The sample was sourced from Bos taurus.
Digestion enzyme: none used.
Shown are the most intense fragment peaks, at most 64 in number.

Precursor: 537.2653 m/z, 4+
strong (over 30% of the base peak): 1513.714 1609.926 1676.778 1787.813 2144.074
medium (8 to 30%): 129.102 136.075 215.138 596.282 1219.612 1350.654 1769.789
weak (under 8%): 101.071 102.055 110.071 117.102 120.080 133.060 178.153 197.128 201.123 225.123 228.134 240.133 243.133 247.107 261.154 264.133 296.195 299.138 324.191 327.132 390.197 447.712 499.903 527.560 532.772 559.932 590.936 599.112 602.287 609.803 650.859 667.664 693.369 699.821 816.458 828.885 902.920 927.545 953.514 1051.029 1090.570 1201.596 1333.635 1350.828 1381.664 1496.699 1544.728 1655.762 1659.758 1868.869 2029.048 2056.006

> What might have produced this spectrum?
ELVQYYMEHHGQLKEKN
Assignment confidence: 99%

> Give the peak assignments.
y1 133.060 | y2 261.154 | y3 390.197 | y7 816.458 | y8 953.514 | y9 1090.570 | y10 1219.612 | y11 1350.654 | y12 1513.714 | y13 1676.778 | y14++ 902.920 | y14+++ 602.287 | b2 243.133 | y10-H2O 1201.596 | y11-NH3 1333.635 | y12-NH3 1496.699 | y13-NH3 1659.758 | y14-NH3 1787.813 | b2-H2O 225.123 | b3-H2O 324.191 | b15-NH3 1868.869 | a1 102.055 | a2 215.138 | internal-VQ 228.134 | internal-YY-CO 299.138 | internal-YY 327.132 | Q immonium 101.071 | H immonium 110.071 | Y immonium 136.075

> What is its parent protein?
Tyrosine-protein phosphatase non-receptor type (PTPN11, A0AAA9ST00), residues 81 to 97.

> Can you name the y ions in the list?
y1, y2, y3, y7, y8, y9, y10, y11, y12, y13 and y14.

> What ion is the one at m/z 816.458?
The signal at m/z 816.458 is annotated y7: the last 7 residues (GQLKEKN), charge 1+.

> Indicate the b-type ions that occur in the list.
b2.